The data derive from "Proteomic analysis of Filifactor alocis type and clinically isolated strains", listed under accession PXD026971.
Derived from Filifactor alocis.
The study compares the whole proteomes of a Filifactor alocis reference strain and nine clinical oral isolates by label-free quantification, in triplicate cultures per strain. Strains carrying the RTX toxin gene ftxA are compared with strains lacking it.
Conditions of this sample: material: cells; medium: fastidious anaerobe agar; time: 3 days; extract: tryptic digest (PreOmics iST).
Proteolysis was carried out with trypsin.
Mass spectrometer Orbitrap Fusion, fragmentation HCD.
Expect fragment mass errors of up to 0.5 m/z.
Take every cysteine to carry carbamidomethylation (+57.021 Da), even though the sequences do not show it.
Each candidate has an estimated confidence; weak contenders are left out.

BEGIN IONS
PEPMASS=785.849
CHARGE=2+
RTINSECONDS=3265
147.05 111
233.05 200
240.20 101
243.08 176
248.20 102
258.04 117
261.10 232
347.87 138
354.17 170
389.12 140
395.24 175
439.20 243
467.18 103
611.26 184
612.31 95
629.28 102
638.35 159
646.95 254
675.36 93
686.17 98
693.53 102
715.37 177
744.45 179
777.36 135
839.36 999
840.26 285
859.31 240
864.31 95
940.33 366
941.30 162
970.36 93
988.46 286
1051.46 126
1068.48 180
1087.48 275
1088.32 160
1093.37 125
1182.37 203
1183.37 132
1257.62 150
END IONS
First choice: MEQNQTPMSEFTK - 99%
Modifications: none; Chemical formula: C65H103N17O24S2; Calculated mass: 1569.6803 Da; Bonds covered: 9 of 12; From protein: Lysine--tRNA ligase (lysS, D6GRE2); Protein's organism: Filifactor alocis; Cleavage: one end was not made by the enzyme; Order not fixed by the main ion series: M1-E2, P7-M8, S9-E10
Peak annotations: [(147.05, "y1"), (248.20, "y2"), (395.24, "y3"), (611.26, "y5"), (839.36, "y7"), (940.33, "y8"), (1068.48, "y9"), (1182.37, "y10"), (261.10, "b2"), (389.12, "b3"), (1051.46, "y9-NH3"), (646.95, "y11-H2O^2"), (243.08, "b2-H2O"), (233.05, "a2"), (612.31, "y5+i"), (840.26, "y7+i"), (941.30, "y8+i"), (1183.37, "y10+i")]